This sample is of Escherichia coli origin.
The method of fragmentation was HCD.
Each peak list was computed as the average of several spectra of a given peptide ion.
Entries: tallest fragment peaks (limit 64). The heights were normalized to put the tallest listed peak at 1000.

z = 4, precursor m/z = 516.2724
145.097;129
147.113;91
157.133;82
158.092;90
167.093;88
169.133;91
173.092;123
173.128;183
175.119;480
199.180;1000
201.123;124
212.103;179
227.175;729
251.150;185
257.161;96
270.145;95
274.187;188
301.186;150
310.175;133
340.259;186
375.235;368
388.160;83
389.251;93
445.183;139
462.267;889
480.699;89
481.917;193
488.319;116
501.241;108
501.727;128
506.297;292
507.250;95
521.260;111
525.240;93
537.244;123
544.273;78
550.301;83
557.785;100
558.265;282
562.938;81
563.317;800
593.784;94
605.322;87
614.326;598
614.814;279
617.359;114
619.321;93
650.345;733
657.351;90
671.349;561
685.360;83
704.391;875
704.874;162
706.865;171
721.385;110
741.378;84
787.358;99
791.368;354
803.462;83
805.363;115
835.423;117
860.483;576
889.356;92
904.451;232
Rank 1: ILILHADH[+57.0215]EQNASTSTVR
Estimated probability: 45%
Could also be: ILILH[+57.0215]ADHEQNASTSTVR - 40%; ILILHADHE[+57.0215]QNASTSTVR - 10%; ILILHAD[+57.0215]HEQNASTSTVR - 5%
Too few site-determining ions to place the modification firmly.
Species: Escherichia coli
Marked peaks (first sequence): a_2 199.180; y_4 462.267; y_5 563.317; y_6 650.345; b_2 227.175; b_10^2+ 614.326; b_11^2+ 671.349; y_1 175.119; y_3 375.235; y_2 274.187; b_3 340.259; internal-LH 251.150; internal-TV-CO 173.128; b_12^2+ 706.865; internal-TV 201.123; y_14^3+ 537.244; y_8 835.423; y_14^2+ 805.363; y_7 721.385; y_2-NH3 257.161; y_1-NH3 158.092; b_10-H2O^2+ 605.322; b_13-H2O^2+ 741.378; b_9^2+ 550.301